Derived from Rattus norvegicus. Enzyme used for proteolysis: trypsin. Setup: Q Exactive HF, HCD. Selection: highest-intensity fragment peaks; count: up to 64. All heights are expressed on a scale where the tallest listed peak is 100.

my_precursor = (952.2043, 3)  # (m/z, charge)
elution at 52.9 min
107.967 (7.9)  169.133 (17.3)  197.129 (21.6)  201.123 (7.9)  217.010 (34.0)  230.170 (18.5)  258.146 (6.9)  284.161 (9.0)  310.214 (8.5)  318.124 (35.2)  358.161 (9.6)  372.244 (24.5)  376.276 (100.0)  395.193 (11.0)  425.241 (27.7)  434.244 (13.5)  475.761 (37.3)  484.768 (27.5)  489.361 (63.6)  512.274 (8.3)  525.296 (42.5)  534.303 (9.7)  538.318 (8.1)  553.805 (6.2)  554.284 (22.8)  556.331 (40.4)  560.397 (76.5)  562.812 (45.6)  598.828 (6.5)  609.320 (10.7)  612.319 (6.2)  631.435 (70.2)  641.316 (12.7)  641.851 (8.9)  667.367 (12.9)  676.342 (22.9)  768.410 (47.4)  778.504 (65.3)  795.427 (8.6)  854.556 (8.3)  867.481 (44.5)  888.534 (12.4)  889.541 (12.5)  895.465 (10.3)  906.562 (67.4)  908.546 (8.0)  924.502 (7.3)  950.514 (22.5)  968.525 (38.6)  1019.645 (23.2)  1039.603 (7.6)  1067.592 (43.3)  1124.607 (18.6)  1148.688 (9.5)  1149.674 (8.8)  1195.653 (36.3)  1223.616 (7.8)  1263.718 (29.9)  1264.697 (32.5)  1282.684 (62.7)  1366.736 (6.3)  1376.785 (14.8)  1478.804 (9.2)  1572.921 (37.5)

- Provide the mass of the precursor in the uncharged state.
  2853.591 Da, found by subtracting 1.00728 from the m/z and multiplying the difference by 3.

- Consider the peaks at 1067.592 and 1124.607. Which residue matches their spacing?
  Measured gap 57.015 versus residue mass 57.021: a match to glycine (G).

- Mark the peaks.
  internal PV-CO (169.133) | internal PV (197.129) | internal VT (201.123) | whole tag (230.170) | internal TVG (258.146) | internal SPV (284.161) | internal PVL (310.214) | internal LDE (358.161) | b2 (372.244) | y1 (376.276) | internal PVLD (425.241) | y2 (489.361) | internal PDVTV (512.274) | b4-H2O (538.318) | internal PVLDE (554.284) | b4 (556.331) | y3 (560.397) | y4 (631.435) | internal PVLDEI (667.367) | b6 (768.410) | y5 (778.504) | b7 (867.481) | y6-NH3 (889.541) | y6 (906.562) | b8-H2O (950.514) | b8 (968.525) | y7 (1019.645) | a9 (1039.603) | b9 (1067.592) | b10 (1124.607) | y8 (1148.688) | b11 (1195.653) | y9 (1263.718) | b12 (1282.684) | b14 (1478.804) | y12 (1572.921)

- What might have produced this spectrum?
  [+229.1629]-AAPSPDVTVGASPVLDEIQFAALK[+229.1629] [99%]

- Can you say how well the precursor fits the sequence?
  The error is +0.6 ppm relative to the theoretical m/z of 952.2037.

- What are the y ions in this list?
  y1, y2, y3, y4, y5, y6, y7, y8, y9 and y12.